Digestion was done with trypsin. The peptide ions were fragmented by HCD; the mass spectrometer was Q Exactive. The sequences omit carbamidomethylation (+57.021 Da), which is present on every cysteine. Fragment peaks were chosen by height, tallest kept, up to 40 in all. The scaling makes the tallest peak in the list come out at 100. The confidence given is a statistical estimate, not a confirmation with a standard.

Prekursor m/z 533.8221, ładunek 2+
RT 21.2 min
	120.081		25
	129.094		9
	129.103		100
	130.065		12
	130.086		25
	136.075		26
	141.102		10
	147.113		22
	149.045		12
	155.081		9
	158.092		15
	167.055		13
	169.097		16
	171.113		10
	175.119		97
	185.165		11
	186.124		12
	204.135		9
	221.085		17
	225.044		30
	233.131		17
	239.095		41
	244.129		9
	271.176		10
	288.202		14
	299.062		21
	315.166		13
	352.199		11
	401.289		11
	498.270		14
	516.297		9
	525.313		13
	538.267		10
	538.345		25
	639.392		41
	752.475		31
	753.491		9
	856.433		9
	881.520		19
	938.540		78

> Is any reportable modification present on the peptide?
Nope.

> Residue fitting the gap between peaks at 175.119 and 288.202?
A difference of 113.083 is observed; it matches leucine or isoleucine (L/I), residue mass 113.084.

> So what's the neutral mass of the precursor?
Neutral mass: 1065.630 Da; formula: (m/z − 1.00728) × 2.

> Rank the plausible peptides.
KGELTHILR
Certainty: 0.99

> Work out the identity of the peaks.
y1-NH3 158.09; b2-NH3 169.10; y1 175.12; b2 186.12; y2-NH3 271.18; y2 288.20; b3 315.17; internal LTH 352.20; y3 401.29; parent-NH3++ 525.31; y4 538.35; y5 639.39; y6 752.48; y7 881.52; y8 938.54

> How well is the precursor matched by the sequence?
The calculated value is m/z 533.8220, and the resulting error is +0.2 ppm.

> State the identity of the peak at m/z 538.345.
At m/z 538.345 the ion is y4, which denotes the last 4 residues (HILR), charge 1+.

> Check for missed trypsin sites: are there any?
The sequence shows 1: after K1.

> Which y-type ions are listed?
y1, y2, y3, y4, y5, y6, y7 and y8.